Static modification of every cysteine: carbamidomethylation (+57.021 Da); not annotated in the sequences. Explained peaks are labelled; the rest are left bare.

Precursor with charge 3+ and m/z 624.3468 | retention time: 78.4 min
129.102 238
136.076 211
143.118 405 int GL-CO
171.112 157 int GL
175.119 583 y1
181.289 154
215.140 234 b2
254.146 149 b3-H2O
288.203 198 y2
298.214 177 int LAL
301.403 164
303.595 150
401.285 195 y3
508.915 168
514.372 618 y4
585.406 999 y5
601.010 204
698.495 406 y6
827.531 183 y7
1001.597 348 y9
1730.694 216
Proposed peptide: ITGLNGQGESSELALLLR
Conf.: 99%
Modified residues: none
Molecular formula: C80H139N23O28
Calculated mass: 1870.0160 Da
Matched intensity: 76%
Observed mass: 1870.019 Da
Order not fixed by the main ion series: I1-T2, G3-E9

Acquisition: Peptides were produced with trypsin as the protease. The mass spectrometer used was Q Exactive, with HCD as the fragmentation method.